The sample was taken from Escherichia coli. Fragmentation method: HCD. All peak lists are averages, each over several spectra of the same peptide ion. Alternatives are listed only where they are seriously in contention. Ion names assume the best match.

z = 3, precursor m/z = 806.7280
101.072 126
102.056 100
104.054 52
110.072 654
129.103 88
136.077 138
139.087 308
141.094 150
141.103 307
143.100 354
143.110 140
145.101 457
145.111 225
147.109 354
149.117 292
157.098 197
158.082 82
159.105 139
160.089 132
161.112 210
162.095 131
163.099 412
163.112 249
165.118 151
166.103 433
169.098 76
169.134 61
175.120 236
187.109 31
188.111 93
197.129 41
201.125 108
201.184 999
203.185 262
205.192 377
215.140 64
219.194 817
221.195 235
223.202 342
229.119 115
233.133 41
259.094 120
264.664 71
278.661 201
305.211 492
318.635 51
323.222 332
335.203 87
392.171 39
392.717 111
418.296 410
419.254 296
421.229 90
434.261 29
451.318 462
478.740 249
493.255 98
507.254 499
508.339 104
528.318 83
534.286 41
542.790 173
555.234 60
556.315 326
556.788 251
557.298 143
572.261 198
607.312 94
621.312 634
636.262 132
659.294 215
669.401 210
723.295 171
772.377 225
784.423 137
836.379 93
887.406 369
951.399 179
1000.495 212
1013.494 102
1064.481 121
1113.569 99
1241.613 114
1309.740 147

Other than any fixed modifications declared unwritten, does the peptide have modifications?
Yes, list an iTRAQ 8-plex tag on the N-terminus, deamidation on N4, deamidation on N6, oxidation on M16 and carbamidomethylation on C18.

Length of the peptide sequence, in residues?
The peptide is 19 residues long.

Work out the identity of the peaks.
102.056: imm E, 104.054: imm M, 110.072: imm H, 175.120: y1+, 278.661: b2++, 305.211: cleaved tag, 318.635: y5++, 335.203: b3++, 392.171: y3+, 392.717: b4++, 419.254: b1+, 421.229: b5++, 478.740: b6++, 507.254: b7++, 528.318: a2+, 556.315: b2+, 556.788: b8++, 557.298: b8++ isotope, 572.261: y5-CH4SO+, 621.312: b9++, 636.262: y5+, 659.294: y6-CH4SO+, 669.401: b3+, 723.295: y6+, 772.377: y7-CH4SO+, 784.423: b4+, 836.379: y7+, 887.406: y8-CH4SO+, 951.399: y8+, 1000.495: y9-CH4SO+, 1013.494: b7+, 1064.481: y9+, 1113.569: y10-CH4SO+, 1241.613: b9+

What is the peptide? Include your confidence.
[iTRAQ8plex]-NHLN[Deamidated]GN[Deamidated]GVEIIDISPM[Oxidation]GC[Carbamidomethyl]R (firm, 99%)

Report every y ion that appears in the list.
y1, y3, y5, y6, y7, y8 and y9.

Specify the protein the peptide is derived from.
S-ribosylhomocysteine lyase (luxS, P45578), residues 66 to 84.